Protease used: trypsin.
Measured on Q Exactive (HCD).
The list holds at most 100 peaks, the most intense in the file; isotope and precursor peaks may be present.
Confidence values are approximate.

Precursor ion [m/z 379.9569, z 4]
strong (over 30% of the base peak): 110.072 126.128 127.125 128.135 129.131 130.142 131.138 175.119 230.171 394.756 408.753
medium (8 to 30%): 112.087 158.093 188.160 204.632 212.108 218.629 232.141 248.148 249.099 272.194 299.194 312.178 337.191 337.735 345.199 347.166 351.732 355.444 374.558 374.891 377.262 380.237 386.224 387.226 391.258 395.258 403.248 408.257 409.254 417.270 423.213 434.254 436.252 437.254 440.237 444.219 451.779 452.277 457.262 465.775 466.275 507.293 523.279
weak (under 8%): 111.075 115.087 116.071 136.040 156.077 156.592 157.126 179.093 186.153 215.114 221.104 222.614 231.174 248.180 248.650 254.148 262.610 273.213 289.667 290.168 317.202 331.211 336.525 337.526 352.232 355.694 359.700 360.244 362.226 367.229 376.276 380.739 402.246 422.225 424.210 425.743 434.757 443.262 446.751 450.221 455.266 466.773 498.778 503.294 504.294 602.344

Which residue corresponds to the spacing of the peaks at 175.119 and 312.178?
The spacing comes out at 137.059. That corresponds to histidine (H), residue mass 137.059.

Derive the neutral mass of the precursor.
With 1.00728 as the proton mass, (m/z − 1.00728) × 4 = 1515.798 Da.

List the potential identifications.
[TMT6plex]-DK[TMT6plex]NNM[Oxidation]QHR
Confidence: 0.99
Other candidates: none

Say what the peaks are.
immonium H (110.072) | whole tag (230.171) | y_1 (175.119) | reporter ion (128.135) | reporter ion (126.128) | reporter ion (127.125) | reporter ion (131.138) | reporter ion (130.142) | reporter ion (129.131) | b_3++ (408.753) | b_4++ (465.775) | b_1 (345.199) | y_2 (312.178) | b_4++ isotope (466.275) | b_3++ isotope (409.254) | b_2++ (351.732) | y_3-NH3 (423.213) | y_1-NH3 (158.093) | immonium R-NH3 (112.087) | y_3 (440.237) | y_3-NH3++ (212.108) | b_4-NH3++ (457.262) | whole tag isotope (231.174) | b_4++ 2nd isotope (466.773) | y_2++ (156.592) | b_2++ isotope (352.232) | immonium H isotope (111.075) | y_3-H2O (422.225) | a_1 (317.202)

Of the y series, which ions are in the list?
y1, y2 and y3.

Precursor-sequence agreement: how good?
The calculated m/z is 379.9568, so the error is +0.2 ppm.